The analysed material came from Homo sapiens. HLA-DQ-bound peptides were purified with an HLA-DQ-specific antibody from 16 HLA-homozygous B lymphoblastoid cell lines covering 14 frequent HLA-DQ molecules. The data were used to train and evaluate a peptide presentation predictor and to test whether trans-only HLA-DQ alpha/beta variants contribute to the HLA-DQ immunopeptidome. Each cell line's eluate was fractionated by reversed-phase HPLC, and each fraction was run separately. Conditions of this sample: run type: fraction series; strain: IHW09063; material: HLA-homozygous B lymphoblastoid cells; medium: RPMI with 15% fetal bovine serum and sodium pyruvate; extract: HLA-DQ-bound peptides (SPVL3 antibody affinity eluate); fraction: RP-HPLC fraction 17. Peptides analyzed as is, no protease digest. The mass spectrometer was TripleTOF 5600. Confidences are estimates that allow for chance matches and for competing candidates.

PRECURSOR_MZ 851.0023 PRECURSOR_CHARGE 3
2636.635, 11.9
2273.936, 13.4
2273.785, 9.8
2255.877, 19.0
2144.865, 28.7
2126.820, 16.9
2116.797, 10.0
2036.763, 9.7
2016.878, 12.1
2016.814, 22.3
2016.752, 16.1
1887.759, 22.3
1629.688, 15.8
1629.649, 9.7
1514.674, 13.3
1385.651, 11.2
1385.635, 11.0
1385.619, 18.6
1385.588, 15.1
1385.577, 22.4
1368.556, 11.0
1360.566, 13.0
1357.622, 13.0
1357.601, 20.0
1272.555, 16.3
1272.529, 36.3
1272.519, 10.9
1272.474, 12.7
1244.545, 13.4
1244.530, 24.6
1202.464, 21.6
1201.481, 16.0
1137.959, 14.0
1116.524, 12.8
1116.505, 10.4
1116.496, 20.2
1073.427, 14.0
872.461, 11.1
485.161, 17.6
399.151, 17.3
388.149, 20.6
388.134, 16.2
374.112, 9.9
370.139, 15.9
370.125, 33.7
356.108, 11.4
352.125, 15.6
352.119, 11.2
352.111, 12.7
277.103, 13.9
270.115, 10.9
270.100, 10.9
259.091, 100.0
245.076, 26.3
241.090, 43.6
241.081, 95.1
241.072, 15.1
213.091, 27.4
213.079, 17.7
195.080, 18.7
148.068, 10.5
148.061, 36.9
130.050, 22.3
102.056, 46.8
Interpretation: GPDEDSSNRENAIEDEEEEEEE
Estimated confidence: firm, 99%
Modified residues: none
Molecular formula: C98H147N27O53
Monoisotopic mass: 2549.9638 Da
Matched intensity: 37%
Cleavages seen: 12 of 21
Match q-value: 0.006
Organism: Homo sapiens
Precursor neutral mass: 2549.985 Da
Peak assignments:
2636.635, 11.9 = n/a
2273.936, 13.4 = n/a
2273.785, 9.8 = n/a
2255.877, 19.0 = n/a
2144.865, 28.7 = n/a
2126.820, 16.9 = n/a
2116.797, 10.0 = n/a
2036.763, 9.7 = n/a
2016.878, 12.1 = n/a
2016.814, 22.3 = b_18
2016.752, 16.1 = n/a
1887.759, 22.3 = b_17
1629.688, 15.8 = n/a
1629.649, 9.7 = b_15
1514.674, 13.3 = b_14
1385.651, 11.2 = n/a
1385.635, 11.0 = n/a
1385.619, 18.6 = n/a
1385.588, 15.1 = b_13
1385.577, 22.4 = n/a
1368.556, 11.0 = b_13-NH3
1360.566, 13.0 = n/a
1357.622, 13.0 = n/a
1357.601, 20.0 = a_13
1272.555, 16.3 = n/a
1272.529, 36.3 = n/a
1272.519, 10.9 = b_12
1272.474, 12.7 = n/a
1244.545, 13.4 = n/a
1244.530, 24.6 = a_12
1202.464, 21.6 = b_21++
1201.481, 16.0 = b_11
1137.959, 14.0 = b_20++
1116.524, 12.8 = n/a
1116.505, 10.4 = n/a
1116.496, 20.2 = n/a
1073.427, 14.0 = b_19++
872.461, 11.1 = n/a
485.161, 17.6 = n/a
399.151, 17.3 = b_4
388.149, 20.6 = n/a
388.134, 16.2 = y_3-H2O
374.112, 9.9 = n/a
370.139, 15.9 = n/a
370.125, 33.7 = n/a
356.108, 11.4 = n/a
352.125, 15.6 = n/a
352.119, 11.2 = n/a
352.111, 12.7 = n/a
277.103, 13.9 = y_2
270.115, 10.9 = b_3
270.100, 10.9 = n/a
259.091, 100.0 = y_2-H2O
245.076, 26.3 = n/a
241.090, 43.6 = n/a
241.081, 95.1 = n/a
241.072, 15.1 = n/a
213.091, 27.4 = n/a
213.079, 17.7 = n/a
195.080, 18.7 = n/a
148.068, 10.5 = n/a
148.061, 36.9 = y_1
130.050, 22.3 = y_1-H2O
102.056, 46.8 = immonium E